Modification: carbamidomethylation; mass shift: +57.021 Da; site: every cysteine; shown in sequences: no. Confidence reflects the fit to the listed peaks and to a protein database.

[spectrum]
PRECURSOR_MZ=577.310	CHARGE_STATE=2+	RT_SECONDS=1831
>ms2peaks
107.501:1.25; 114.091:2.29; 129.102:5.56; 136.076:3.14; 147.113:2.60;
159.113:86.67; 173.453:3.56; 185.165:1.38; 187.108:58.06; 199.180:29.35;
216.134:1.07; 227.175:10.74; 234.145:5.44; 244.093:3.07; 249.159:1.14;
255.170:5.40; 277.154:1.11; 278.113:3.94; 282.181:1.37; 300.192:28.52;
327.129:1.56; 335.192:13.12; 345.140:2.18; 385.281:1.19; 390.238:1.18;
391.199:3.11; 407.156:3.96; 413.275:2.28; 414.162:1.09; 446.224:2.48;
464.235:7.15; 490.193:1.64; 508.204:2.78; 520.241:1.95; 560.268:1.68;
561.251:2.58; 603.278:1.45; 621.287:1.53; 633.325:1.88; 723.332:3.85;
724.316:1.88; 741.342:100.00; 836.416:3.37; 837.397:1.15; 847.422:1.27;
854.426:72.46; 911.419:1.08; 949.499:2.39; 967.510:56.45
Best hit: SVIIYNETSK, probable; alternatively SVLIYNETSK, unlikely
PTMs: none | Theoretical neutral mass: 1152.6027 Da | Backbone bonds with an ion: 7 of 9 | Neutral mass: 1152.605 Da | Residues the ladder does not order: S1-V2, Y5-N6
Explained peaks (first sequence): 129.102: y1-H2O; 136.076: Y immonium; 147.113: y1; 159.113: a2; 187.108: b2; 199.180: internal II-CO; 216.134: y2-H2O; 227.175: internal II; 234.145: y2; 244.093: internal NE; 249.159: internal IY-CO; 277.154: internal IY; 278.113: internal YN; 282.181: b3-H2O; 300.192: b3; 327.129: internal NET-H2O; 335.192: y3; 345.140: internal NET; 385.281: a4; 390.238: internal IIY; 391.199: internal IYN; 407.156: internal YNE; 413.275: b4; 446.224: y4-H2O; 464.235: y4; 508.204: internal YNET; 520.241: internal IYNE; 560.268: y5-H2O; 561.251: y5-NH3; 723.332: y6-H2O; 724.316: y6-NH3; 741.342: y6; 836.416: y7-H2O; 837.397: y7-NH3; 854.426: y7; 949.499: y8-H2O; 967.510: y8

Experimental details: Species listed for the study: Sulfurospirillum multivorans and Sulfurospirillum cavolei NBRC 109482. The sample: material: cells; extract: crude extract, short SDS gel cleanup. The enzyme used for digestion was trypsin. The mass spectrometer used was Orbitrap Fusion, with HCD as the fragmentation method.